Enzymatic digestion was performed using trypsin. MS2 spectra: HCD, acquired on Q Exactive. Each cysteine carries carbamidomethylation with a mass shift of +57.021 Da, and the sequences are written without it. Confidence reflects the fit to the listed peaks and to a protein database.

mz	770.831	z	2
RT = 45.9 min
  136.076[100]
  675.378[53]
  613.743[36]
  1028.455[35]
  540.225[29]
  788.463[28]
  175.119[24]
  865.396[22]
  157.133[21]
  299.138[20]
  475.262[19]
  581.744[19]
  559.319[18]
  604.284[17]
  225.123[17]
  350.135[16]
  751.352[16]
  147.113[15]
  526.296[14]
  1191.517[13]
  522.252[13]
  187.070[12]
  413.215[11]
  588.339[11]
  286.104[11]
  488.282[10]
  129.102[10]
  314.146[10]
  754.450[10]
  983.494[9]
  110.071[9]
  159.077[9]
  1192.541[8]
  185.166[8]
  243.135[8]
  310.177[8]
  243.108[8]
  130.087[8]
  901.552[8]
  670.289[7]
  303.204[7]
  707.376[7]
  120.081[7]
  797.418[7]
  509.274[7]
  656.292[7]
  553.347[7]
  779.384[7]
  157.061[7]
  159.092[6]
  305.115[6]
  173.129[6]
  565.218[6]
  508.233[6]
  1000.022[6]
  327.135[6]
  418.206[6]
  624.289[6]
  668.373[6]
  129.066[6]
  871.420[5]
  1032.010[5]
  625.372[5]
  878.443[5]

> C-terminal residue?
Arginine (R)

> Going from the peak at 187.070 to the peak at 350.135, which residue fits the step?
The gap is 163.065, which matches tyrosine (Y), residue mass 163.063.

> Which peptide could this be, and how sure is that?
GEYYYNFWQDR, probability 0.99

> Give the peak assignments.
175.119,y1 +R
418.206,y3 +QD
604.284,y4 +W
751.352,y5 +F
865.396,y6 +N
1028.455,y7 +Y
1191.517,y8 +Y
187.070,b2 +GE
350.135,b3 +Y
159.077,a2
120.081,imm(F)
136.076,imm(Y)
159.092,imm(W)

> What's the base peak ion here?
The ion at m/z 136.076 is imm(Y), corresponding to the immonium ion of tyrosine.